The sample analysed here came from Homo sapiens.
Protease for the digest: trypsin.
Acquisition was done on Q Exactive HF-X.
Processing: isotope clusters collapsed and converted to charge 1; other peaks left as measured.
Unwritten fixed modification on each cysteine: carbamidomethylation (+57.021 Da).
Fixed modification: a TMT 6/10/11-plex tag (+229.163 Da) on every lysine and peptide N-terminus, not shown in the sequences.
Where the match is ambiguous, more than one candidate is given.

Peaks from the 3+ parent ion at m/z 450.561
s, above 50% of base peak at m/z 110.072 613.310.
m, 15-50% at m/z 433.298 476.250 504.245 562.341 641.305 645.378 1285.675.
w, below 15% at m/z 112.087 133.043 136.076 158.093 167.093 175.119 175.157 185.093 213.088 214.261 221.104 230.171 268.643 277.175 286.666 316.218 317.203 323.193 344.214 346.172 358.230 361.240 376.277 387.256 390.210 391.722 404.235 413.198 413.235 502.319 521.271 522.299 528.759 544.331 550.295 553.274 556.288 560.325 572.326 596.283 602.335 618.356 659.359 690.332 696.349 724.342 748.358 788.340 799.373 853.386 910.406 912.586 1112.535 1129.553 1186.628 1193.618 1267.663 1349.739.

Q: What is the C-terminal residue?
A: That is lysine (K).

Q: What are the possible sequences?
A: NCHM[+15.9949]EGK (0.99)

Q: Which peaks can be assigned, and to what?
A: 376.277 -> y1; 433.298 -> y2; 562.341 -> y3; 344.214 -> b1; 504.245 -> b2; 641.305 -> b3; 788.340 -> b4; 544.331 -> y3-H2O; 645.378 -> y4-CH4SO; 724.342 -> b4-CH4SO; 853.386 -> b5-CH4SO; 910.406 -> b6-CH4SO; 316.218 -> a1; 476.250 -> a2; 613.310 -> a3; 110.072 -> immonium H; 133.043 -> immonium C(cam); 230.171 -> whole tag

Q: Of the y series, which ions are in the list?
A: y1, y2 and y3.

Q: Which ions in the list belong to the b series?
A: b1, b2, b3 and b4.

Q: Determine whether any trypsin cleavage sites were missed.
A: It has none.